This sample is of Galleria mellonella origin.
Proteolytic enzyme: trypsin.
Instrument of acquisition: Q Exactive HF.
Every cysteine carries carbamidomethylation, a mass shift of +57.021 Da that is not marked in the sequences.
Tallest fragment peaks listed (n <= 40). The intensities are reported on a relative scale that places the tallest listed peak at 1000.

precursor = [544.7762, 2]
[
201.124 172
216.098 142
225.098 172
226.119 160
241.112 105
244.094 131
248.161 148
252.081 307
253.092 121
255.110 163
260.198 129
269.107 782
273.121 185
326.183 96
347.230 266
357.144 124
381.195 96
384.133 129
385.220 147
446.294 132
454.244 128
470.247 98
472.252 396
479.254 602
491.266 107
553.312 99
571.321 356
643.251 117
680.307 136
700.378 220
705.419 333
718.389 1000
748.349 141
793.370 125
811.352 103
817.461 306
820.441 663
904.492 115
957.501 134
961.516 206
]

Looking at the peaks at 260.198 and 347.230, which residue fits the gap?
The spacing comes out at 87.032. That corresponds to serine (S), residue mass 87.032.

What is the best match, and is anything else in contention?
MHDGTTVSLK, probability 99%

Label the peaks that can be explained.
a2+ at 241.11, y2+ at 260.20, b2+ at 269.11, y3+ at 347.23, b3+ at 384.13, y4+ at 446.29, y9-H2O++ at 470.25, y9++ at 479.25, b6+ at 643.25, y7+ at 705.42, b8-H2O+ at 811.35, y8+ at 820.44, y9+ at 957.50

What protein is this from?
Basic juvenile hormone-suppressible protein 1 (LOC113509921, A0A6J1WF64), residues 359 to 368.

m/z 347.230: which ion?
At m/z 347.230 the ion is y3+, which denotes the last 3 residues (SLK), charge 1+.

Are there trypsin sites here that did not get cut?
None present.

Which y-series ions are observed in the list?
y2, y3, y4, y7, y8 and y9.